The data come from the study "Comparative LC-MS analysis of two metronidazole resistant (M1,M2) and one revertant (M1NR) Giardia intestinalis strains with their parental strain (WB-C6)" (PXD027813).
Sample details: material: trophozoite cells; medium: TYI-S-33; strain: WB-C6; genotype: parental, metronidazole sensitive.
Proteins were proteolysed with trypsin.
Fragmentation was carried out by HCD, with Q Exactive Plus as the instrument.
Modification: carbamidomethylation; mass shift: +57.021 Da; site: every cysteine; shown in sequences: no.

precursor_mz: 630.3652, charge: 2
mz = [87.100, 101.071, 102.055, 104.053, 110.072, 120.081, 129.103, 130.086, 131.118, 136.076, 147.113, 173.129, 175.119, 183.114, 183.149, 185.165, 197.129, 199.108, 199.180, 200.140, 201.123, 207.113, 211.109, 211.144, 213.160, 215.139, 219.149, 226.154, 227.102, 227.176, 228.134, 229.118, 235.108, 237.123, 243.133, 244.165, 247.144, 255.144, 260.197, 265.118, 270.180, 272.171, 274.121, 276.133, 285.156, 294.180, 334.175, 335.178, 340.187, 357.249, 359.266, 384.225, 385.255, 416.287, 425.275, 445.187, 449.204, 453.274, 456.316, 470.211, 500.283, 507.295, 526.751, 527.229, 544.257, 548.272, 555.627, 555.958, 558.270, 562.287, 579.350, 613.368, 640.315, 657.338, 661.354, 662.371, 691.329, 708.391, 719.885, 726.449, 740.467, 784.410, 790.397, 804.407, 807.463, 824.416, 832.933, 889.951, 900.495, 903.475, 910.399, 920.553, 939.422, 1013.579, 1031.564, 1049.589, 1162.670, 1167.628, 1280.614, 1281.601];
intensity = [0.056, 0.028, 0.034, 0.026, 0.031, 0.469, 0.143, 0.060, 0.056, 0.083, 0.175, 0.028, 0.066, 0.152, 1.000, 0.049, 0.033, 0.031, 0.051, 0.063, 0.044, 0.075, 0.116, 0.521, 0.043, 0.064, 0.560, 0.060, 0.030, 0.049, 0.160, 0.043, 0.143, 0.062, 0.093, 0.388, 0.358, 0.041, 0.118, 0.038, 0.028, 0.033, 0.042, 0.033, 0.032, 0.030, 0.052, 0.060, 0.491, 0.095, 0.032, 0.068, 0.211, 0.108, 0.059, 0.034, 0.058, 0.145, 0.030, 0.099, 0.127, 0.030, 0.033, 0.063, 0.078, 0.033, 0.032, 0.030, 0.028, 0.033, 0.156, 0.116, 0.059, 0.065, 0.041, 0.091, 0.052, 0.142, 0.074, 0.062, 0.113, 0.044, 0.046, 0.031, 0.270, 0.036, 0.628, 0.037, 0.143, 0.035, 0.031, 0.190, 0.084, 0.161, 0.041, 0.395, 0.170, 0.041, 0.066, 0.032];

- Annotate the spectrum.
  147.11 [y1 +K], 244.17 [y2 +P], 357.25 [y3 +I], 456.32 [y4 +V], 740.47 [y7 +NGL], 900.50 [y8 +C], 1013.58 [y9 +I], 507.30 [y9++], 247.14 [b2 +FV], 691.33 [b6], 804.41 [b7 +L], 903.48 [b8 +V], 129.10 [y1-H2O], 130.09 [y1-NH3], 226.15 [y2-H2O], 219.15 [a2], 270.18 [internal GLV], 285.16 [internal NGL], 384.23 [internal NGLV], 445.19 [internal ICNG], 120.08 [immonium F]

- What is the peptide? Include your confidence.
  FVICNGLVIPK [good]
Looks chimeric with: PLEIVEYGVIK, charge 2, m/z 630.37; its peaks: 211.14 [b2], 260.20 [y2], 340.19 [b3], 359.27 [y3], 416.29 [y4], 453.27 [b4], 579.35 [y5], 708.39 [y6], 807.46 [y7], 1049.59 [y9], 1162.67 [y10]